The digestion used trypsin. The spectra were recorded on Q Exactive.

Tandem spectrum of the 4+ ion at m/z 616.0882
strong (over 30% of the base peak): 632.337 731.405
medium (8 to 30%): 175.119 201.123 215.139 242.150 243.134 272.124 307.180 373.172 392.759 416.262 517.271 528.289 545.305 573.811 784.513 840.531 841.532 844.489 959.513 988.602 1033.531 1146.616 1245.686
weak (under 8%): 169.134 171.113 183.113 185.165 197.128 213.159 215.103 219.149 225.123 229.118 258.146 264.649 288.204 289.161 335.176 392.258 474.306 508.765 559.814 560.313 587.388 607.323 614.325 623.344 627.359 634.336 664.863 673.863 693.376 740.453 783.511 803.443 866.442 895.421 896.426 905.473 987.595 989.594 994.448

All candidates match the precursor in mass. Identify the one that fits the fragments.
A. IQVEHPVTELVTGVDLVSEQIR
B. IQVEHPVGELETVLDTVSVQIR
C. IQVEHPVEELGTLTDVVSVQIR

A, that is, IQVEHPVTELVTGVDLVSEQIR. Ion types: b and y; matched: 18 for A, 6 for B and 6 for C.

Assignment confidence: 99%
Annotation: 175.119: y1, 288.204: y2, 416.262: y3, 545.305: y4, 632.337: y5, 731.405: y6, 844.489: y7, 959.513: y8, 242.150: b2, 607.323: b5, 803.443: b7, 1033.531: b9, 517.271: b9²⁺, 1146.616: b10, 573.811: b10²⁺, 1245.686: b11, 623.344: b11²⁺, 673.863: b12²⁺, 614.325: y5-H2O, 225.123: b2-NH3, 664.863: b12-H2O²⁺, 693.376: b13-H2O²⁺, 169.134: internal PV-CO, 183.113: internal VT-H2O, 185.165: internal LV-CO, 197.128: internal PV, 201.123: internal VT, 213.159: internal LV, 215.103: internal VD, 229.118: internal VE, 258.146: internal VTG, 272.124: internal GVD, 373.172: internal TGVD
Likely co-fragmented peptide: ELFGPVLSIVR [z=2] - 243.134: b2, 474.306: y4, 587.388: y5, 783.511: y7, 840.531: y8, 987.595: y9